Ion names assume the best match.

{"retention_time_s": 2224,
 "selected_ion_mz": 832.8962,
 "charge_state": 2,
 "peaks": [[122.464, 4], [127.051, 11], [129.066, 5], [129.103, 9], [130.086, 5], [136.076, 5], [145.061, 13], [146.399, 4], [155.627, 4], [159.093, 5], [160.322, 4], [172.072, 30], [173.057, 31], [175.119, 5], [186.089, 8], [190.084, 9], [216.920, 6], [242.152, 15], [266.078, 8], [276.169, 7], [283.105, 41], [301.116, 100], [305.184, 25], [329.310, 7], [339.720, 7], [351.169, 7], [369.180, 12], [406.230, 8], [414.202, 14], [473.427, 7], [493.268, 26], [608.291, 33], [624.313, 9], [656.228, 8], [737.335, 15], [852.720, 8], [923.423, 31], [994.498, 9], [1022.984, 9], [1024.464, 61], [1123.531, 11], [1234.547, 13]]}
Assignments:
m/z 305.184: y3
m/z 406.230: y4
m/z 493.268: y5
m/z 608.291: y6
m/z 737.335: y7
m/z 923.423: y8
m/z 1024.464: y9
m/z 1123.531: y10
m/z 173.057: b2
m/z 301.116: b3
m/z 414.202: b4
m/z 129.103: y1-H2O
m/z 130.086: y1-NH3
m/z 283.105: b3-H2O
m/z 145.061: a2
m/z 186.089: int. GQ
m/z 242.152: int. QL
m/z 159.093: imm. W
Best match: DGQLQVTWEDSTTGK
Estimated probability: 99%
Formula: C70H109N19O28
Precursor mass error: +5.3 ppm
Bonds covered: 11 of 14
Source protein: Thioredoxin reductase 2, mitochondrial (TXNRD2, Q9NNW7)
Location: 289-303

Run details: Sampled organism(s): Homo sapiens. How were the ions fragmented? By HCD.